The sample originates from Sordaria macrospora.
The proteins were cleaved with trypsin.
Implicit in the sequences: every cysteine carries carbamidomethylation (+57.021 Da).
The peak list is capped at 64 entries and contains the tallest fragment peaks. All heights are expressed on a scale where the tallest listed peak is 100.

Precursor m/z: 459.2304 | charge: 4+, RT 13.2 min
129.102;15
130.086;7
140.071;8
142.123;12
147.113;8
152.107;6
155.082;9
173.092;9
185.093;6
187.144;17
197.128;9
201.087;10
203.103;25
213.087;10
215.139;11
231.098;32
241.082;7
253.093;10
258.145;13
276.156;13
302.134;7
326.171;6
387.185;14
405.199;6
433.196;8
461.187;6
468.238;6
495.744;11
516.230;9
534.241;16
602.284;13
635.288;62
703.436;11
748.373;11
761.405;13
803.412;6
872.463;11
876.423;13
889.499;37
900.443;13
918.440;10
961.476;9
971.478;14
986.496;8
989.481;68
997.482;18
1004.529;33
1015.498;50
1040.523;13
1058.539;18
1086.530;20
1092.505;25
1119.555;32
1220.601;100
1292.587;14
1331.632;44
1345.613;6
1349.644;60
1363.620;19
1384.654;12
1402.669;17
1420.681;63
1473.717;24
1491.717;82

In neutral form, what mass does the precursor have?
1832.892 Da; that is (m/z − 1.00728) times 4.

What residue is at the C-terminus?
Lysine, symbol K.

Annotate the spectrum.
129.102: y1-H2O; 130.086: y1-NH3; 147.113: y1; 203.103: y3++; 231.098: b4++; 253.093: b2; 258.145: y2-H2O; 276.156: y2; 387.185: y3-H2O; 405.199: y3; 433.196: a4; 461.187: b4; 516.230: y4-H2O; 534.241: y4; 635.288: y5; 748.373: y6; 803.412: b7; 918.440: b8; 971.478: b9-H2O; 989.481: b9; 1058.539: a10; 1086.530: b10

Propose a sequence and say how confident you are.
HDAHTKLDAPLTEEEK
Match probability: 99%
Likely co-fragmented peptide: LTEAAETDDGERRPFK, charge 4, m/z 459.48; its peaks: 215.139: b2; 703.436: y5; 889.499: y7; 1004.529: y8; 1119.555: y9; 1220.601: y10; 1349.644: y11; 1420.681: y12; 1491.717: y13